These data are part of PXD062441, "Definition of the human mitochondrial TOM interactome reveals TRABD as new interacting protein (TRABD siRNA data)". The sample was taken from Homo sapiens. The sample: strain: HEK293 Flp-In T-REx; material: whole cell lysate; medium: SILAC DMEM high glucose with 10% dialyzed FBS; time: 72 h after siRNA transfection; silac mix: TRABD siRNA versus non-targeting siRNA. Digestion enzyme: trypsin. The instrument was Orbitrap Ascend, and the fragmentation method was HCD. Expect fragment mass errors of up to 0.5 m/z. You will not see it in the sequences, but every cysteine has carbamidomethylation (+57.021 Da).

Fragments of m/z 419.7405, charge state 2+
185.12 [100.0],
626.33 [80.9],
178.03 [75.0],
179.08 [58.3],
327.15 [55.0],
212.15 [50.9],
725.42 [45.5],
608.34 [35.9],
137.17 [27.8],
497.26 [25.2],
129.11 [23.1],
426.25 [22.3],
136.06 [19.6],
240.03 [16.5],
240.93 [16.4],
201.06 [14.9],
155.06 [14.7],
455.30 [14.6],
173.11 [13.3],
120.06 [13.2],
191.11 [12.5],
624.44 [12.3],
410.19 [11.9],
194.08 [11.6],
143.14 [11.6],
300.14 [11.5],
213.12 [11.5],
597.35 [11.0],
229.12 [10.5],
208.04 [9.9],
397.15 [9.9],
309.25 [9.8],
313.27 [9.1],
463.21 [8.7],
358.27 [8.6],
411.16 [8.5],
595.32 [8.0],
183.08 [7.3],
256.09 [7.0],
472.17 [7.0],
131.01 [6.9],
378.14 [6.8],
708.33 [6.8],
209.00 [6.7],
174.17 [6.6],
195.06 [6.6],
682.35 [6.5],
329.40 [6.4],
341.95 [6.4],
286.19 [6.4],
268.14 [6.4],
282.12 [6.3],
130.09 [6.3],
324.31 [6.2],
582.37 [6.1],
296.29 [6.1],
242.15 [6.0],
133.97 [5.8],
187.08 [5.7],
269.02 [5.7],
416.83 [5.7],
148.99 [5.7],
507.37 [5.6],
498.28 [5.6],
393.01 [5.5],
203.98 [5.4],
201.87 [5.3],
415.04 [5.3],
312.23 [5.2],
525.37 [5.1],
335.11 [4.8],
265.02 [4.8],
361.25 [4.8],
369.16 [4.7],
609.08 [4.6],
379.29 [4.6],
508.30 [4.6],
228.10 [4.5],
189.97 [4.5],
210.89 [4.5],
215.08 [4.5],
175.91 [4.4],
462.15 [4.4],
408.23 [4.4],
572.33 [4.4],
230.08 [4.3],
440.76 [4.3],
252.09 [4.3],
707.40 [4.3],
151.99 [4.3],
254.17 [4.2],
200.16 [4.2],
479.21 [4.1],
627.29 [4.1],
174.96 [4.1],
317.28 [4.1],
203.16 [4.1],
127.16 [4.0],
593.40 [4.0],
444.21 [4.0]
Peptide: LVEAVDGK[Label:13C(6)15N(2)]
Posterior probability: 98%
Not ruled out: -
Modifications: a heavy SILAC label on K8
Chemical formula: C30[13C]6H63N7[15N]2O13
Precursor error: -2.7 ppm
Bonds covered: 7 of 7
Marked peaks:
mz,ion
137.17,y1-H2O
155.06,y1
185.12,a2
194.08,y2-H2O
212.15,y2
213.12,b2
327.15,y3
408.23,y4-H2O
426.25,y4
497.26,y5
498.28,y5 iso1
626.33,y6
707.40,y7-H2O
708.33,y7-NH3
725.42,y7